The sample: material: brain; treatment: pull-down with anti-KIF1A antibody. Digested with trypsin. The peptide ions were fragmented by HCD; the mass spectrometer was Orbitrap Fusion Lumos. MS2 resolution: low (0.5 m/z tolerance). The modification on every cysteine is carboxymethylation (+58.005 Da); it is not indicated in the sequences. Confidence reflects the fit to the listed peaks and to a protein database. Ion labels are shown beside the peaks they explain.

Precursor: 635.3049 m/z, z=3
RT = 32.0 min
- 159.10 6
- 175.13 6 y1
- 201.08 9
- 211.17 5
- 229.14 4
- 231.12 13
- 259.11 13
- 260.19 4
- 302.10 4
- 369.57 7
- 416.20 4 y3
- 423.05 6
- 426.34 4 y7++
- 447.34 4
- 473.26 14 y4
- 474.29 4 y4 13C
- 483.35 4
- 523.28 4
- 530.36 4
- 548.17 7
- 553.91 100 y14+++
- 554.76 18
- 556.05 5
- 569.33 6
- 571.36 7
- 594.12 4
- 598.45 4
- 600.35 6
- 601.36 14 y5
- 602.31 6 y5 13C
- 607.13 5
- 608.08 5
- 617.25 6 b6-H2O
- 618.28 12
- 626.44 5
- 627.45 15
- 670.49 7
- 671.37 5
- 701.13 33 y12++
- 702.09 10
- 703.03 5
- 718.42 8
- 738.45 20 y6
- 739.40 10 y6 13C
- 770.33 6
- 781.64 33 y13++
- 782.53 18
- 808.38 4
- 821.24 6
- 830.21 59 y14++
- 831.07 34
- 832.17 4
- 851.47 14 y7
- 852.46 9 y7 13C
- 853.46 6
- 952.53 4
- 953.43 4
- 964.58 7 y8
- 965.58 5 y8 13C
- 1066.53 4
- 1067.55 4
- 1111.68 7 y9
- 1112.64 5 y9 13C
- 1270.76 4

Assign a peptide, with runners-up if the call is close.
GGMPCMGTFLLHQGIQR, 0.99

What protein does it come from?
plus-end-directed kinesin ATPase (Kif1a, A0A087WQE8), residues 1260 to 1276.